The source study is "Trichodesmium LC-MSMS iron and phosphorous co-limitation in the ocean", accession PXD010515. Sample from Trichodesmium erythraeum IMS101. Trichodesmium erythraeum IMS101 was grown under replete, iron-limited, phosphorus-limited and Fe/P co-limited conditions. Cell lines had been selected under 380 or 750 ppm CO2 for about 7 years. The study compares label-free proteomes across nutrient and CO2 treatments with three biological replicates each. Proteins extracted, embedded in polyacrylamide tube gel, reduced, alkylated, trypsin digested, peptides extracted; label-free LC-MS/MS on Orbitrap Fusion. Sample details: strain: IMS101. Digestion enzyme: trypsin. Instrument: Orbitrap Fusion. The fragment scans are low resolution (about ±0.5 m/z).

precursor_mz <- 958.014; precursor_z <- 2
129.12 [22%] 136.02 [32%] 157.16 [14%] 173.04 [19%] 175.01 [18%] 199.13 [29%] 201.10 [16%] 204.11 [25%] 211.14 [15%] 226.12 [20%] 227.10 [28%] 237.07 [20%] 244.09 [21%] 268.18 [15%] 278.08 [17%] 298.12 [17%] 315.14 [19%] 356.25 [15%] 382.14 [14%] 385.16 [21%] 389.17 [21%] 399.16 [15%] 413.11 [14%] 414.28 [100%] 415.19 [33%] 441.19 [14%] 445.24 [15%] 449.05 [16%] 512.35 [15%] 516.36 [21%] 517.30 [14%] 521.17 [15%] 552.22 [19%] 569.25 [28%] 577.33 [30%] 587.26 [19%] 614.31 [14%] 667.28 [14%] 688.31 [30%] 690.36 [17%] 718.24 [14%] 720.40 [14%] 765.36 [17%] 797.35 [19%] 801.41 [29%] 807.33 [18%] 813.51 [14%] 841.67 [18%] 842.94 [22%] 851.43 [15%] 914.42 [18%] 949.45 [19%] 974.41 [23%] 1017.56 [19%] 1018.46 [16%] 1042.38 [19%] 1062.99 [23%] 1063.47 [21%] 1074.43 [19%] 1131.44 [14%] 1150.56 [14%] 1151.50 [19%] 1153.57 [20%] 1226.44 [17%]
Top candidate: YNKYDDVTLLLYPLGK (strong, 90%)
Chemical formula: C91H139N19O26 | Neutral mass: 1914.013 Da
Labelled peaks: y2 at 204.11; y4 at 414.28; y5 at 577.33; y6 at 690.36; y9 at 1017.56; b2 at 278.08; b4 at 569.25; y1-18 at 129.12; b3-17 at 389.17; b4-17 at 552.22; b5-17 at 667.28; y4 13C at 415.19